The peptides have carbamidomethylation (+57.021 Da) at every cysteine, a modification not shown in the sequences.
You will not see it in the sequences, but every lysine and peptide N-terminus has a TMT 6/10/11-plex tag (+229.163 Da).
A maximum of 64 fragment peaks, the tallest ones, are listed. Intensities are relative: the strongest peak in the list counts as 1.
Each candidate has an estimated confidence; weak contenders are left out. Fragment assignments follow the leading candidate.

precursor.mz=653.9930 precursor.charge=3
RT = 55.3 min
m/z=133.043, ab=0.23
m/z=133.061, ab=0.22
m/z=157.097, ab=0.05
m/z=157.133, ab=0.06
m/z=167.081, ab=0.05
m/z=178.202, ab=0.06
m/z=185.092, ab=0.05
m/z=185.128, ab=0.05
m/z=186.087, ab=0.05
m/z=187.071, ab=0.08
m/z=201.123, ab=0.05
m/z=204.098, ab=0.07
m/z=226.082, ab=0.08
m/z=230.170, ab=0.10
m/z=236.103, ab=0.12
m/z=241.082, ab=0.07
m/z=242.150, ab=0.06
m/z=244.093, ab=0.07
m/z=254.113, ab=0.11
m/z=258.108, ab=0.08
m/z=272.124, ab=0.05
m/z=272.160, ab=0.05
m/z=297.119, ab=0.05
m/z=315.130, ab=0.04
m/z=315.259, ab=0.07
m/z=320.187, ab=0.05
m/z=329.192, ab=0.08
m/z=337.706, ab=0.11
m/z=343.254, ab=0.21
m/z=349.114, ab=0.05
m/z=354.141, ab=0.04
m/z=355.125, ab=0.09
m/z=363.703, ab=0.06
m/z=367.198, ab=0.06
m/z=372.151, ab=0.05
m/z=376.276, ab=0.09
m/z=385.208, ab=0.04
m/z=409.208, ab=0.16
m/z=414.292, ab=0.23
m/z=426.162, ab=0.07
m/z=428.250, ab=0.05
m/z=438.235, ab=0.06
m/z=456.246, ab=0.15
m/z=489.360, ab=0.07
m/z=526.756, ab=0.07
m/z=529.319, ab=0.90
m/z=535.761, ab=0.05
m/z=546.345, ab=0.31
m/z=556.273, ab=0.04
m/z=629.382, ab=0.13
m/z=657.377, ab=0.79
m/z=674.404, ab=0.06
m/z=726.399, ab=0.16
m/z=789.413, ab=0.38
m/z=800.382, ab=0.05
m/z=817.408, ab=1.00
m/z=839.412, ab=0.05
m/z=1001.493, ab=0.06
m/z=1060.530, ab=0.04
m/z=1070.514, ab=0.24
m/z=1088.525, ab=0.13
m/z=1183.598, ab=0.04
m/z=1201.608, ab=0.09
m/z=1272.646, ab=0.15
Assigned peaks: y1 +N at 133.061, y2 +A at 204.098, b1 +I at 343.254, b2 +A at 414.292, b3 +D at 529.319, b4 +Q at 657.377, b5 +C at 817.408, b7 +PS at 1001.493, b8 +S at 1088.525, b9 +L at 1201.608, b10 +A at 1272.646, y2-18 at 186.087, y2-17 at 187.071, b5-17 at 800.382, b8-18 at 1070.514, b9-18 at 1183.598, a1 at 315.259, a4 at 629.382, a5 at 789.413, a8 at 1060.530, internal PS-28 at 157.097, internal LA-28 at 157.133, internal PS-18 at 167.081, internal PS at 185.092, internal LA at 185.128, internal SL at 201.123, internal IQ at 242.150, internal DQ at 244.093, internal PSS-18 at 254.113, internal QE at 258.108, internal PSS at 272.124, internal SLA at 272.160, internal ADQ at 315.130, internal QEN-18 at 354.141, internal QEN at 372.151, internal PSSL at 385.208, internal PSSLA at 456.246, immonium C(cam) at 133.043, tag ion at 230.170
Leading candidate: IADQCPSSLAIQENAN, probability 99%
PTMs: only the fixed ones; Chemical formula: C78[13C]4H135N22[15N]O30S; Precursor mass error: +0.1 ppm; Share of listed intensity explained: 75%; Bond coverage: 11 of 15; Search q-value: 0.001; Taxon: Mus musculus; Observed mass: 1958.957 Da; Residues the ladder does not order: P6-S7, I11-N14

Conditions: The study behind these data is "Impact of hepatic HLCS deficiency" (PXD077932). Source organism: Mus musculus. Sample details: run type: fraction series; material: liver; genotype: Hlcs floxed; time: 24 h fasted; tmt mix: eGFP-injected control and iCre-injected Hlcs liver knockout; fraction: 19. Proteins were cut into peptides with trypsin. Acquisition: HCD on Orbitrap Fusion Lumos.